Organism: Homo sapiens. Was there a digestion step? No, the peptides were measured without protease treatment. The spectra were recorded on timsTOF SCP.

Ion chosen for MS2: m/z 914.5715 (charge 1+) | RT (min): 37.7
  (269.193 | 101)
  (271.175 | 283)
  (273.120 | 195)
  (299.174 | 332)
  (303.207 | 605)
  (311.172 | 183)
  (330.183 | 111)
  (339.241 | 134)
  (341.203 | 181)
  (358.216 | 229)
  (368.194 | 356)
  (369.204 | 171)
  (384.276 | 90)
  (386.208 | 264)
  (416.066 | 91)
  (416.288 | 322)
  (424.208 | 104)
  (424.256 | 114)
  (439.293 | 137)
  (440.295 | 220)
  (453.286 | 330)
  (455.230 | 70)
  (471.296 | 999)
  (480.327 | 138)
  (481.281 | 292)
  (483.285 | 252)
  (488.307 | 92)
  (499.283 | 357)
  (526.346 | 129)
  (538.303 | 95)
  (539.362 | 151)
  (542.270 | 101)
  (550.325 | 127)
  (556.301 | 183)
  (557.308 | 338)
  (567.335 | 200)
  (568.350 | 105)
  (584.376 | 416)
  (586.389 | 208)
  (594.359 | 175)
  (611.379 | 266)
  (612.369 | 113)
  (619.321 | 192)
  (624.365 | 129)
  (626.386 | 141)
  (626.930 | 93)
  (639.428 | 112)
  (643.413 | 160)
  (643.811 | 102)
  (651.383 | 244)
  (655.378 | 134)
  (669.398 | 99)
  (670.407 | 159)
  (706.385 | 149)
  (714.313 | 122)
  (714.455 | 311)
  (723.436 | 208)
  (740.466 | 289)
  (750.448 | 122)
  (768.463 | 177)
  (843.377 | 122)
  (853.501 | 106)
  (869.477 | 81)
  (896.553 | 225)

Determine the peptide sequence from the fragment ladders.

A neutral mass of 913.564 Da follows from the precursor at m/z 914.5715 with charge 1+.

We read the y series from the C-terminus, starting from water plus a proton (19.018):
y ion 303.207: +284.189 = a gap that could be K + R
y ion 416.288: +113.081 = L/I
y ion 586.389: +170.101 = a gap that could be A + V, or G + L/I
y ion 643.413: +57.024 = G
y ion 714.455: +71.042 = A
MH+ minus the last y ion: 200.12 = a gap that could be L/I + S, or T + V

b series, read from the N-terminus, starting from a proton (1.007):
b ion 386.208: +385.201 = an unread stretch
b ion 499.283: +113.075 = L/I
b ion 612.369: +113.086 = L/I
b ion 669.398: +57.029 = G
b ion 768.463: +99.065 = V
Mass difference, last b ion to MH+ minus H2O: 128.10 = K

Joining the ladders at b 386.208 and y 586.389: 57.02 = G

Combined: (200.12 Da)AGGLLGVK. These steps give only the mass of each gap. L is written for L/I.

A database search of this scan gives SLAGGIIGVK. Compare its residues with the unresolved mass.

The gap of 200.12 is SL, calculated 200.116.
Total: 913.560 Da calculated, 913.564 Da from the precursor.

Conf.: 0.99
What each peak is: {"int LAGG": 299.174, "y3": 303.207, "b5-H2O": 368.194, "b5-H2O M+1": 369.204, "b5": 386.208, "y4": 416.288, "a6": 471.296, "b6-H2O": 481.281, "b6": 499.283, "a7": 584.376, "y6": 586.389, "b7-H2O": 594.359, "b7": 612.369, "y7-NH3": 626.386, "y7": 643.413, "b8-H2O": 651.383, "b8": 669.398, "y8": 714.455, "a9": 740.466, "b9-H2O": 750.448, "b9": 768.463, "prec-H2O": 896.553}